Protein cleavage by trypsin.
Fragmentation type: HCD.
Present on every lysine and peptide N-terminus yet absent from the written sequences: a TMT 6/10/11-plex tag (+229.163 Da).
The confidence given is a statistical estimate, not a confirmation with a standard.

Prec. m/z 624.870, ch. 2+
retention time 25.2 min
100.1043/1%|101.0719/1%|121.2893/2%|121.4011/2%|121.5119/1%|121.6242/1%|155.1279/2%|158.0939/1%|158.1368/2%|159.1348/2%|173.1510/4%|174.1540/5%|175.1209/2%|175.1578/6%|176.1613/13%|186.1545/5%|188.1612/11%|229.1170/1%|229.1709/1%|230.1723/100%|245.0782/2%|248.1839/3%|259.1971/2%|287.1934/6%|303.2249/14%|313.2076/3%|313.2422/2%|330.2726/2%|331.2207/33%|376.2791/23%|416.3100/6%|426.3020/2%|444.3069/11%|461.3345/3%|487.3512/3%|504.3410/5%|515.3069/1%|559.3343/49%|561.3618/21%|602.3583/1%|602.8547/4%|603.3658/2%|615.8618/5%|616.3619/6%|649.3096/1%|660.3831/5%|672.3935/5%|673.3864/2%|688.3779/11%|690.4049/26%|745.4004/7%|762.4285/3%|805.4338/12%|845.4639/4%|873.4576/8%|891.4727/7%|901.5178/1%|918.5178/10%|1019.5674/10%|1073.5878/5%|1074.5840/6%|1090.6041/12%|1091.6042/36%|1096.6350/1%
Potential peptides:
* TLDEGQK, 99%
PTMs: only the fixed ones
Elemental formula: C48[13C]8H95N11[15N]2O18
Theoretical neutral mass: 1247.7127 Da
Backbone bonds with an ion: 6 of 6
Order not shown by the fragments: none
Peak assignments: 101.0719 -> imm. Q, 230.1723 -> intact tag, 245.0782 -> int. DE, 303.2249 -> a1, 331.2207 -> b1, 376.2791 -> y1, 416.3100 -> a2, 444.3069 -> b2, 504.3410 -> y2, 559.3343 -> b3, 561.3618 -> y3, 615.8618 -> parent-H2O++, 616.3619 -> parent-NH3++, 660.3831 -> a4, 672.3935 -> y4-H2O, 688.3779 -> b4, 690.4049 -> y4, 745.4004 -> b5, 805.4338 -> y5, 845.4639 -> a6, 873.4576 -> b6, 918.5178 -> y6